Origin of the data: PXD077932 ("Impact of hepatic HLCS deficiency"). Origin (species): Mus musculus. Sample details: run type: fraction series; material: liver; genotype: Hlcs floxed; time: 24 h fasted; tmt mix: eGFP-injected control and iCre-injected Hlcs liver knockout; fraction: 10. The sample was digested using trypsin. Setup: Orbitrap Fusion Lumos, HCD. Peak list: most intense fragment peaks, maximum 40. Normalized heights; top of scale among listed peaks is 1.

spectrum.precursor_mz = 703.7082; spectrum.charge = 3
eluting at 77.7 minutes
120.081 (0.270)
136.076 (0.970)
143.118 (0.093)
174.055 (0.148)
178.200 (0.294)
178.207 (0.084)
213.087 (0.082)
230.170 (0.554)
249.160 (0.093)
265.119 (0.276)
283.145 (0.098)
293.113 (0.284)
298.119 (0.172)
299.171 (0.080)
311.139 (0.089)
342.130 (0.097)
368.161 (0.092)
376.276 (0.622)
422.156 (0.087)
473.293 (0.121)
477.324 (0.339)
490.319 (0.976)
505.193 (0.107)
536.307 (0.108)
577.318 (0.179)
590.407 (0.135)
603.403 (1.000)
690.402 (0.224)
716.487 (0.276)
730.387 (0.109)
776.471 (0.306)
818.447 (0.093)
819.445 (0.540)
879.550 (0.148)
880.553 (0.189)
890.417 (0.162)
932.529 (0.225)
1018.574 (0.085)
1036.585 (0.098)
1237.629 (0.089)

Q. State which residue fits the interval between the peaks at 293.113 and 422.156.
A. Gap 129.043: glutamate (E), residue mass 129.043.

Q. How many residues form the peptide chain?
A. Its length is 15 residues.

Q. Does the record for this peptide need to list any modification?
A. Yes. To be listed: a TMT 6/10/11-plex tag on K15.

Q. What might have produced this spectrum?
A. YEETVFYGLQYILNK[TMT6plex]
Confidence: confident, 99%
Also possible: -

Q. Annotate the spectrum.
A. {"120.081": "imm(F)", "136.076": "imm(Y)", "230.170": "whole tag", "265.119": "a2", "283.145": "int. FY-CO", "293.113": "b2", "299.171": "int. GLQ", "311.139": "int. FY", "368.161": "int. FYG", "376.276": "y1", "422.156": "b3", "473.293": "y2-NH3", "490.319": "y2", "505.193": "b4-H2O", "603.403": "y3", "716.487": "y4", "879.550": "y5"}